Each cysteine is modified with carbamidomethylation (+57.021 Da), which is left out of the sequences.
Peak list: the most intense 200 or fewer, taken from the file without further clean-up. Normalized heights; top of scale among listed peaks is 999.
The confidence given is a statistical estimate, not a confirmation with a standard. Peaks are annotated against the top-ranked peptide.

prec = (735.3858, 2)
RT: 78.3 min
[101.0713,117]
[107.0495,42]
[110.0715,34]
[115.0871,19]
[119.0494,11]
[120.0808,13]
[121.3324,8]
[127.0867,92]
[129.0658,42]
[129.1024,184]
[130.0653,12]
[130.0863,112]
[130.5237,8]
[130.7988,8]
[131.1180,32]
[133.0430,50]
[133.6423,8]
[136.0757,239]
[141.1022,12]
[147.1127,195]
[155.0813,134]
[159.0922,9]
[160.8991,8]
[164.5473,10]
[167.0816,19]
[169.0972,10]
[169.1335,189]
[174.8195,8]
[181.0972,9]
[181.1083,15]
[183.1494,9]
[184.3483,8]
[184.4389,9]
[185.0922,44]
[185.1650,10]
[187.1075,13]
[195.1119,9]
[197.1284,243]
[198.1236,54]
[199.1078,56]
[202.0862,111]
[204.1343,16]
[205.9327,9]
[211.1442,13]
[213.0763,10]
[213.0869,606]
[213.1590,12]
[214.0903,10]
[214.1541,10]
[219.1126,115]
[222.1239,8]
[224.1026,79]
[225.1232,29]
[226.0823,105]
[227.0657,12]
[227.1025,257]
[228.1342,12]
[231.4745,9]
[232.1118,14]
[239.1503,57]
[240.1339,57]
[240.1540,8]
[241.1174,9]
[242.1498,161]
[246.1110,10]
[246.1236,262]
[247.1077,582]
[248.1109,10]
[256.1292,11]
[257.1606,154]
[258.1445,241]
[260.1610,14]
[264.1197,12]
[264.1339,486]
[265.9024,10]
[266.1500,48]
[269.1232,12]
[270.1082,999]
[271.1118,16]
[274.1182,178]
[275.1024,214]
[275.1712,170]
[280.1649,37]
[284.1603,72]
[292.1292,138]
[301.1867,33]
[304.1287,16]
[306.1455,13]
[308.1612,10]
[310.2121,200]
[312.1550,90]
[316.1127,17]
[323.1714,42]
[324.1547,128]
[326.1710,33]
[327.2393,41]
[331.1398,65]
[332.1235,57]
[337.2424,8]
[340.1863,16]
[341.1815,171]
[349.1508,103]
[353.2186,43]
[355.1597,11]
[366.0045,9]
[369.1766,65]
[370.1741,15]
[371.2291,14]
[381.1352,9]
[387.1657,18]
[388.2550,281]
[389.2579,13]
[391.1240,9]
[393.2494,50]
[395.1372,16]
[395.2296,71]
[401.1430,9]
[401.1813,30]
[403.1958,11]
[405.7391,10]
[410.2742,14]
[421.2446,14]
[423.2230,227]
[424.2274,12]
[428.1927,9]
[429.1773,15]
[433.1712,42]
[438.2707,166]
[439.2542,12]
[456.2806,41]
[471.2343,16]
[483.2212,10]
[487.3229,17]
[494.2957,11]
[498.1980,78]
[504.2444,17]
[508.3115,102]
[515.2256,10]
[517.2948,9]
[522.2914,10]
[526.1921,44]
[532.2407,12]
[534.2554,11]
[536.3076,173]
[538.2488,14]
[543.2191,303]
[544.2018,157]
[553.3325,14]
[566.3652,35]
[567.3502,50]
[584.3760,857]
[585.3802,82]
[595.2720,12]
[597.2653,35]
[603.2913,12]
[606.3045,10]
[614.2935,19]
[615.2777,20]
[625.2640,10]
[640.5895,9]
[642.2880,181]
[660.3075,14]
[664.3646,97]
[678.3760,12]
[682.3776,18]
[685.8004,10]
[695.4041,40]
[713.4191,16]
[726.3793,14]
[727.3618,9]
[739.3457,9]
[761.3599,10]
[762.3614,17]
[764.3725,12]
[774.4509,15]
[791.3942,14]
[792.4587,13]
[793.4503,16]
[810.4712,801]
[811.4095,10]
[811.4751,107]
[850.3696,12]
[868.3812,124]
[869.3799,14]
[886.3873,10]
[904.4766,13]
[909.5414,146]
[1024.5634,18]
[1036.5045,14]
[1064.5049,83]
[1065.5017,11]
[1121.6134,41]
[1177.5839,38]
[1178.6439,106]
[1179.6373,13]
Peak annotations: y1+ +K = 147.11; y2+ +Q = 275.17; y3+ +L = 388.26; y4+ +V = 487.32; y5+ +P = 584.38; y6+ +E = 713.42; y7+ +P = 810.47; y7++ = 405.74; y8+ +V = 909.54; y9+ +D = 1024.56; y10+ +P = 1121.61; y11+ +G = 1178.64; b2+ +QY = 292.13; b3+ +G = 349.15; b8+ = 886.39; y1-H2O+ = 129.10; y1-NH3+ = 130.09; y2-H2O+ = 257.16; y2-NH3+ = 258.14; y3-NH3+ = 371.23; y5-NH3+ = 567.35; y6-H2O+ = 695.40; y7-H2O+ = 792.46; y7-NH3+ = 793.45; b2-H2O+ = 274.12; b2-NH3+ = 275.10; b3-H2O+ = 331.14; b3-NH3+ = 332.12; b4-H2O+ = 428.19; b4-NH3+ = 429.18; b5-H2O+ = 543.22; b5-NH3+ = 544.20; b6-H2O+ = 642.29; b7-H2O+ = 739.35; b8-H2O+ = 868.38; b10-H2O+ = 1064.50; b11-H2O+ = 1177.58; a1+ = 101.07; a2+ = 264.13; prec-H2O++ = 726.38; GP-CO internal = 127.09; GP internal = 155.08; VP-CO internal = 169.13; PD-CO internal = 185.09; VL-CO internal = 185.17; VP internal = 197.13; PE-CO internal = 199.11; PD internal = 213.09; VL internal = 213.16; LQ-CO internal = 214.15; PE internal = 227.10; LQ internal = 242.15; GPD internal = 270.11; PEP-H2O internal = 306.15; VPE-H2O internal = 308.16; PVL internal = 310.21; PDV internal = 312.16; PEP internal = 324.15; VPE internal = 326.17; GPDV internal = 369.18; VPEP internal = 423.22; YGPD internal = 433.17; PVLQ internal = 438.27; EPVL internal = 439.25; PEPVL internal = 536.31; PDVPE internal = 538.25; PEPVLQ internal = 664.36; imm Y = 136.08; PD internal M+1 = 214.09; GPD internal M+1 = 271.11; y3+ M+1 = 389.26; VPEP internal M+1 = 424.23; y5+ M+1 = 585.38; y7+ M+1 = 811.48; b8-H2O+ M+1 = 869.38; b10-H2O+ M+1 = 1065.50; y11+ M+1 = 1179.64
Peptide: QYGPDVPEPVLQK (prob. 0.99)
Modified residues: none | Elemental formula: C67H104N16O21 | Monoisotopic mass: 1468.7562 Da | Intensity explained: 74% | Bonds covered: 11 of 12 | Protein match: von Willebrand factor A domain-containing protein 8 (Vwa8, Q8CC88)

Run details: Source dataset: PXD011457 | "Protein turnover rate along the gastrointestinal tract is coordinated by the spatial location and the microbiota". The sample is from Mus musculus. The sample: fraction: SAX fraction pH 11. Cleavage enzyme: trypsin. Dissociation method: HCD.